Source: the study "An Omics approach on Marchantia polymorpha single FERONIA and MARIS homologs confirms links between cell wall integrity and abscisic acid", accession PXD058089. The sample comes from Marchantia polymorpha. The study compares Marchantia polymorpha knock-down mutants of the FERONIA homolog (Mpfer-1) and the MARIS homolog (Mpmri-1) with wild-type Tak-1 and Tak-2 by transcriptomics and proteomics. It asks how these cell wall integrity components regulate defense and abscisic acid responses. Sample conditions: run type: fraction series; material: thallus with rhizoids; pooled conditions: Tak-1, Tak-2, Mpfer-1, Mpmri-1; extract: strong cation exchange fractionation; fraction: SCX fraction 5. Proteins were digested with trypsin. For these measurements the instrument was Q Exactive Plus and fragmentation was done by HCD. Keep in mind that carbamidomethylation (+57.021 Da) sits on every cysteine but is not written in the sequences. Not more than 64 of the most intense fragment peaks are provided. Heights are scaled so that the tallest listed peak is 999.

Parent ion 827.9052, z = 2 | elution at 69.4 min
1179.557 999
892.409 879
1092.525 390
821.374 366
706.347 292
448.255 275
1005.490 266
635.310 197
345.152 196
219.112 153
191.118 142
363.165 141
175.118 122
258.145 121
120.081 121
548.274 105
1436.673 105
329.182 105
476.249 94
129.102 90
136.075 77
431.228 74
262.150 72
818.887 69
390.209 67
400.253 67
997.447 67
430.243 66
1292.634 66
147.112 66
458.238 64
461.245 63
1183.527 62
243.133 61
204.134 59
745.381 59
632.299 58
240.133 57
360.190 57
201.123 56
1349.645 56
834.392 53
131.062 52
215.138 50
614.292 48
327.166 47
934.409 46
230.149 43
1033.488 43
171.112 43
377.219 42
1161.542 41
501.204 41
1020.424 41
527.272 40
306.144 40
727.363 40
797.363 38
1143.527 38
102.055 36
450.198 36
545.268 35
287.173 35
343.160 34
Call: AFSGISSIADASSAQSR
Conf.: near certain, 99%
Modifications: none; Formula: C68H111N21O27; Monoisotopic mass: 1653.7958 Da; Precursor error: +0.0 ppm; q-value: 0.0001; Taxon: Marchantia polymorpha
Fragment assignments: y1 (175.118), y2 (262.150), y3 (390.209), y4 (461.245), y5 (548.274), y6 (635.310), y7 (706.347), y8 (821.374), y9 (892.409), y10 (1005.490), y11 (1092.525), y12 (1179.557), y13 (1292.634), b2 (219.112), b3 (306.144), b4 (363.165), b5 (476.249), y12-H2O (1161.542), b4-H2O (345.152), b5-H2O (458.238), b6-H2O (545.268), b7-H2O (632.299), b8-H2O (745.381), a2 (191.118), a5 (448.255), int. GI (171.112), int. IS (201.123), int. SGI-H2O (240.133), int. SGI (258.145), immonium F (120.081)